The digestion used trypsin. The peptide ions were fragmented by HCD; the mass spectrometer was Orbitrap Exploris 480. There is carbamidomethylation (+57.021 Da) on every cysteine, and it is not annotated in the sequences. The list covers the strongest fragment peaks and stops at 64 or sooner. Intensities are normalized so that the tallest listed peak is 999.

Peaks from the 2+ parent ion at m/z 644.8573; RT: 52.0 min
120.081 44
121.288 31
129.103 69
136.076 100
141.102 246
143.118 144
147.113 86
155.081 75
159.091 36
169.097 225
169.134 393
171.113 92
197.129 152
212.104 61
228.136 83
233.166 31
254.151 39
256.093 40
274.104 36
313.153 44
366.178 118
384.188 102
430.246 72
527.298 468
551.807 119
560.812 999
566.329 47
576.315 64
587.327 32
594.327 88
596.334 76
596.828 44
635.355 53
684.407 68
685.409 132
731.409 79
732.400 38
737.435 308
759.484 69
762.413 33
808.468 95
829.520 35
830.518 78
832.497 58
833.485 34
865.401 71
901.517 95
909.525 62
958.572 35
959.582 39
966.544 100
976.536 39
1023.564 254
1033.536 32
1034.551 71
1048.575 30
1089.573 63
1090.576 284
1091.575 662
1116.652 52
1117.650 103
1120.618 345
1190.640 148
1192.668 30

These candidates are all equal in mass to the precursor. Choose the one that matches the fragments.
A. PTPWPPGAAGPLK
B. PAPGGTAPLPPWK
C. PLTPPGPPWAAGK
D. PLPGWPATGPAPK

B, that is, PAPGGTAPLPPWK.

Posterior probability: 99%
Matched peaks: 129.103 = y1-H2O | 141.102 = a2 | 147.113 = y1 | 155.081 = internal PG | 159.091 = imm. W | 169.097 = b2 | 212.104 = internal PGG | 313.153 = internal PGGT | 384.188 = internal PGGTA | 430.246 = y3 | 527.298 = y4 | 551.807 = y11-H2O^2 | 560.812 = y11^2 | 587.327 = y12-H2O^2 | 596.334 = y12^2 | 737.435 = y6 | 762.413 = b9 | 808.468 = y7 | 909.525 = y8 | 966.544 = y9 | 1023.564 = y10 | 1120.618 = y11